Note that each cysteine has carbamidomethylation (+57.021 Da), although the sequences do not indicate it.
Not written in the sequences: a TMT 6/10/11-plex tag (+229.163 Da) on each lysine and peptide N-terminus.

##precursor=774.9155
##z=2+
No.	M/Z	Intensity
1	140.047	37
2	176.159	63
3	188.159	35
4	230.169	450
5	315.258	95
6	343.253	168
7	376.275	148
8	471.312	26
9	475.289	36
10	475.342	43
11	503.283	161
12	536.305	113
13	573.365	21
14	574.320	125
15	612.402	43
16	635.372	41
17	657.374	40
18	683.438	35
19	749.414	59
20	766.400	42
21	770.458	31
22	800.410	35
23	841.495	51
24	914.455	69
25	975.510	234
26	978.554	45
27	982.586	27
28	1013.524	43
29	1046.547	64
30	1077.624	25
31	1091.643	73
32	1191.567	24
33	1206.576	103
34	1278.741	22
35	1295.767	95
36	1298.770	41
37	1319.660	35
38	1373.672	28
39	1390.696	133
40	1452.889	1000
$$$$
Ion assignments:
376.28  y1
536.31  y2
635.37  y3
749.41  y4
975.51  y6
1046.55  y7
1206.58  y8
343.25  b1
503.28  b2
574.32  b3
800.41  b5
914.46  b6
1013.52  b7
315.26  a1
475.29  a2
766.40  parent-17^2
230.17  whole tag
Leading candidate: LCAPENVCK [0.99]
Modified residues: only the fixed ones
Chemical formula: C60[13C]8H115N15[15N]2O19S2
Calculated mass: 1547.8206 Da
Cleavages seen: 7 of 8
Source protein: Uncharacterized protein (NEMVEDRAFT_v1g244285, A7SCF1)
Residues: 31-39
Species: Nematostella vectensis

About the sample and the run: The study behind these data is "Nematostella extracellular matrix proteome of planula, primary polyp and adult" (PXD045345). This one is from Nematostella vectensis. The protease here was trypsin. Measured on Q Exactive.